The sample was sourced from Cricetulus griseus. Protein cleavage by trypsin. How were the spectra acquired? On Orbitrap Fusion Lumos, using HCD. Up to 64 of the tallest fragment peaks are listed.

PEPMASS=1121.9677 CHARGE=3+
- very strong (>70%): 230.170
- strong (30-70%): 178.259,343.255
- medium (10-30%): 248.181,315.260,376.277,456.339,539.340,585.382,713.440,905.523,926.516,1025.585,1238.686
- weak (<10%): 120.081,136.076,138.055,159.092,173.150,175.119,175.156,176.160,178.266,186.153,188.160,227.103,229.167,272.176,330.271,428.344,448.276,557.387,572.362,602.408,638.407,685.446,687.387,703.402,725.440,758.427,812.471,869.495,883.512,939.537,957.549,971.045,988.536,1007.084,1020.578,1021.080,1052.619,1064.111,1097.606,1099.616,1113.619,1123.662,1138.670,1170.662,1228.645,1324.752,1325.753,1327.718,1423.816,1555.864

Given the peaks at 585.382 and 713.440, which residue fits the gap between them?
A residue mass of 128.059, that of glutamine (Q), matches the observed gap of 128.058.

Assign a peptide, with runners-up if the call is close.
(+229.16)-LIEQPELADK(+229.16)VDMVWIVGGSSVYK(+229.16), very high, 99%

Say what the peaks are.
- Imm-Y, 136.076
- Imm-W, 159.092
- int PE, 227.103
- tag ion, 230.170
- a1, 315.260
- b1, 343.255
- y1, 376.277
- a2, 428.344
- b2, 456.339
- y2, 539.340
- a3, 557.387
- int DK(+229.16)V, 572.362
- b3, 585.382
- y3, 638.407
- a4, 685.446
- int DK(+229.16)VD, 687.387
- y11-H2O++, 703.402
- b4, 713.440
- y4, 725.440
- y5, 812.471
- y6, 869.495
- int PELADK(+229.16), 883.512
- b12++, 905.523
- y7, 926.516
- b6, 939.537
- b13++, 971.045
- b14++, 1020.578
- b14++ M+1, 1021.080
- y8, 1025.585
- b7, 1052.619
- b15++, 1113.619
- b8, 1123.662
- y9, 1138.670
- b9, 1238.686
- y10, 1324.752
- y10 M+1, 1325.753
- y11, 1423.816

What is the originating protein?
Dihydrofolate reductase (DHFR, Q2MH30), residues 100 to 123 (other genes whose proteins hold it: 1).

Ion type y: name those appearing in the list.
y1, y2, y3, y4, y5, y6, y7, y8, y9, y10 and y11.

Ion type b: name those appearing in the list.
b1, b2, b3, b4, b6, b7, b8, b9, b12, b13, b14 and b15.

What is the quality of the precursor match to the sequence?
By calculation the m/z is 1121.9662, which means an error of +1.3 ppm.